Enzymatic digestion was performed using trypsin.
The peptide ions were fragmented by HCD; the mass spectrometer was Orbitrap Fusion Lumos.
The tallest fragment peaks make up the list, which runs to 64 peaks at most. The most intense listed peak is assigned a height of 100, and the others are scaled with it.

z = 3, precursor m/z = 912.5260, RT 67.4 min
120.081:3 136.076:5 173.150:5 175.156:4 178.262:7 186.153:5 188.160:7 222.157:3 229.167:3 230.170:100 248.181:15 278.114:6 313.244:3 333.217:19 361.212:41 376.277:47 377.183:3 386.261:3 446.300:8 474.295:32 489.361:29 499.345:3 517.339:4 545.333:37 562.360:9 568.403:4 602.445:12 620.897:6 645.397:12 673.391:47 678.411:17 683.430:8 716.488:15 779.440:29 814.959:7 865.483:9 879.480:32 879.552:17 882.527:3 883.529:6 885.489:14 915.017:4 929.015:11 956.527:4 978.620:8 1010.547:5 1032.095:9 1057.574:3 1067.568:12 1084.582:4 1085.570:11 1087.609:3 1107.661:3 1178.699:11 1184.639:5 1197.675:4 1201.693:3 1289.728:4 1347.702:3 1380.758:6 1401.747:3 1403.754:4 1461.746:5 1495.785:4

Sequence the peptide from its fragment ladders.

The neutral mass of the precursor (m/z 912.5260, 3+) is 2734.556 Da.

Starting from water plus a proton (19.018), the y series reads from the C-terminus:
y1 376.277: +357.259 = K(+229.16)
y2 489.361: +113.084 = L/I
y3 602.445: +113.084 = L/I
y4 716.488: +114.043 = N
y5 879.552: +163.064 = Y
y6 978.620: +99.068 = V
y7 1107.661: +129.041 = E
y8 1178.699: +71.038 = A
y10 1380.758: +202.059 = maybe A + M, or D + S; order not shown
y11 1495.785: +115.027 = D
From the end of the y ladder to the whole peptide (MH+): 1239.78 = an unresolved gap

b series | from N-terminus | start H+ (1.007):
b1 361.212: +360.205 = M with the terminal +229.16
b2 474.295: +113.083 = L/I
b3 545.333: +71.038 = A
b4 673.391: +128.058 = Q
b6 883.529: +210.138 = maybe L/I + P; order not shown

Given the precursor mass, the b ion at 883.529 and the y ion at 1495.785 break bonds that are 357.26 apart: K(+229.16)

Combined: (tmt)-MLAQ(210.138 Da)K(tmt)D(202.059 Da)AEVYNLLK(tmt). These steps give only the mass of each gap. L is written for L/I.

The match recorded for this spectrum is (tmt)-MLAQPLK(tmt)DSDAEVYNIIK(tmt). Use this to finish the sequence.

Gap 210.138 -> PL (210.137)
Gap 202.059 -> SD (202.059)
Total: 2734.555 Da calculated, 2734.556 Da from the precursor.

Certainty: 0.99
What each peak is: 376.277 = y1 | 489.361 = y2 | 602.445 = y3 | 716.488 = y4 | 879.552 = y5 | 978.620 = y6 | 1107.661 = y7 | 1178.699 = y8 | 1380.758 = y10 | 1495.785 = y11 | 1032.095 = y14++ | 361.212 = b1 | 474.295 = b2 | 545.333 = b3 | 673.391 = b4 | 883.529 = b6 | 620.897 = b7++ | 678.411 = b8++ | 779.440 = b10++ | 814.959 = b11++ | 879.480 = b12++ | 929.015 = b13++ | 1010.547 = b14++ | 1067.568 = b15++ | 1087.609 = y15-NH3++ | 333.217 = a1 | 446.300 = a2 | 517.339 = a3 | 645.397 = a4 | 278.114 = internal-YN | 377.183 = internal-VYN | 568.403 = internal-PLK(tmt) | 683.430 = internal-PLK(tmt)D | 885.489 = internal-PLK(tmt)DSD | 136.076 = imm Y | 230.170 = tag ion